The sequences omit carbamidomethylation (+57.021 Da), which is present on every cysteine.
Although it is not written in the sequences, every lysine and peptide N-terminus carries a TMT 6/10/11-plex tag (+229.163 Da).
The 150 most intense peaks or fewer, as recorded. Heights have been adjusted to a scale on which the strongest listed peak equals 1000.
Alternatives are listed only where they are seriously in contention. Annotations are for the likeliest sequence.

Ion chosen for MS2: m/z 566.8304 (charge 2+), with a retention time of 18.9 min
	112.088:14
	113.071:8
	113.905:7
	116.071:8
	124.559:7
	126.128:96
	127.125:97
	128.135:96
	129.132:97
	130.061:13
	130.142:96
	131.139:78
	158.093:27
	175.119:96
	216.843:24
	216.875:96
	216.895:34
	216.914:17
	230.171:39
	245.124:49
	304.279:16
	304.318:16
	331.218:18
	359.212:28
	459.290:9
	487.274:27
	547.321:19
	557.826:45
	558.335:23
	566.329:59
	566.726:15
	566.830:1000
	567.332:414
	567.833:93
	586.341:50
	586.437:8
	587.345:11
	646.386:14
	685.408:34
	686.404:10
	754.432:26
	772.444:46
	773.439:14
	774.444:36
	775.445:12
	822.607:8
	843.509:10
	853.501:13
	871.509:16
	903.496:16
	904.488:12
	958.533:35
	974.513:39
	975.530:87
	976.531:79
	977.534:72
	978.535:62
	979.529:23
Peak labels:
* 112.088 = imm. R-NH3
* 126.128 = tag reporter
* 127.125 = tag reporter
* 128.135 = tag reporter
* 129.132 = tag reporter
* 130.142 = tag reporter
* 131.139 = tag reporter
* 158.093 = y_1-NH3
* 175.119 = y_1
* 230.171 = tag ion
* 245.124 = y_2-NH3
* 331.218 = a_1
* 359.212 = b_1
* 487.274 = b_2
* 547.321 = y_5
* 557.826 = parent-H2O 2+
* 558.335 = a_3
* 566.830 = parent 2+
* 567.332 = parent 2+ 13C
* 567.833 = parent 2+ 13C2
* 586.341 = b_3
* 587.345 = b_3 13C
* 646.386 = y_6
* 685.408 = b_4
* 754.432 = b_5-H2O
* 772.444 = b_5
* 774.444 = y_7
* 775.445 = y_7 13C
* 843.509 = a_6
* 853.501 = b_6-H2O
* 871.509 = b_6
* 958.533 = b_7
Top candidate: EQVVSVSR (confidence 0.99)
Chemical formula: C45[13C]4H86N13[15N]O16
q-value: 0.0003
Taxon: Rattus norvegicus

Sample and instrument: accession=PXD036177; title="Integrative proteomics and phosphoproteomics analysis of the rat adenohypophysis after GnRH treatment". The biological source of the sample is Rattus norvegicus. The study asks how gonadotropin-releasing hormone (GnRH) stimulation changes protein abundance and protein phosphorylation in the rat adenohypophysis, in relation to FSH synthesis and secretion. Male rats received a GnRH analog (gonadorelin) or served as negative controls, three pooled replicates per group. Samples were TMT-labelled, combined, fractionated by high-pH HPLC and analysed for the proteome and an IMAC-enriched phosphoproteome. Experimental condition: material: adenohypophysis; multiplexed conditions: negative control and GnRH (gonadorelin) treated. Peptides were generated by digestion with trypsin. Instrument used: Q Exactive HF. Fragmentation used: HCD.